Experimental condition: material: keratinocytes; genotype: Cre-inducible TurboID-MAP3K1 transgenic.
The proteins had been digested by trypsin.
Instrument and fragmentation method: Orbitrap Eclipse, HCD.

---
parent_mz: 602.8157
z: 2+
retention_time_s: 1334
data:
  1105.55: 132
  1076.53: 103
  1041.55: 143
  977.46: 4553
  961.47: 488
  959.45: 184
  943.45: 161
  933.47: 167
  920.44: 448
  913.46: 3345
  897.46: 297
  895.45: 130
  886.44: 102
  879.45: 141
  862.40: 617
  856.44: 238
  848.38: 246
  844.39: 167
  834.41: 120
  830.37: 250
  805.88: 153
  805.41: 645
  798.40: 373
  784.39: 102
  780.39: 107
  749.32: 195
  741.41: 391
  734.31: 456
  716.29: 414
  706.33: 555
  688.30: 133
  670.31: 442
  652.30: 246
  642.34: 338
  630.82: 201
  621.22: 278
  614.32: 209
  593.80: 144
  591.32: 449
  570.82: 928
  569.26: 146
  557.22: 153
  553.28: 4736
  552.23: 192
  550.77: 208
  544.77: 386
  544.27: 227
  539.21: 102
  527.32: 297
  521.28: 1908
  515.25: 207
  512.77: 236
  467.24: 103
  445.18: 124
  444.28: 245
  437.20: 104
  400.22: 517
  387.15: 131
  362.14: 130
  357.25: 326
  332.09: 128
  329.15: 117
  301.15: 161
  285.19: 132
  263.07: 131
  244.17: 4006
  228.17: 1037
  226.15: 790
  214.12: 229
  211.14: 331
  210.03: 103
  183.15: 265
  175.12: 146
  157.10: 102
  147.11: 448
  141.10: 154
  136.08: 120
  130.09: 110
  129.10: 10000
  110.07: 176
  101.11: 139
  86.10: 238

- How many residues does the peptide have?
  Peptide length = 11 residues.

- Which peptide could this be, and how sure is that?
  - VKGDVDM[Oxidation]SLPK, near certain

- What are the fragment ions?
  86.10  L/I immonium
101.11  K immonium
129.10  y1-H2O
130.09  y1-NH3
147.11  y1
211.14  b2-NH3
226.15  y2-H2O
228.17  b2
244.17  y2
263.07  int DM[Oxidation]
285.19  b3
301.15  int KGD
357.25  y3
362.14  int VDM[Oxidation]
387.15  int GDVD
400.22  b4
444.28  y4
521.28  y10-CH4SO^2
527.32  y5-CH4SO
544.27  y10-H2O^2
544.77  y10-NH3^2
553.28  y10^2
570.82  prec-CH4SO^2
591.32  y5
614.32  b6
741.41  y7-CH4SO
784.39  b8-CH4SO
805.41  y7
830.37  b8-H2O
848.38  b8
856.44  y8-CH4SO
897.46  b9-CH4SO
913.46  y9-CH4SO
920.44  y8
933.47  a9
943.45  b9-H2O
959.45  y9-H2O
961.47  b9
977.46  y9
1041.55  y10-CH4SO
1105.55  y10

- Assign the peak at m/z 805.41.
  m/z 805.41 = y7; the last 7 residues (VDMSLPK), charge 1+.

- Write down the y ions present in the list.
  y1, y2, y3, y4, y5, y7, y8, y9 and y10.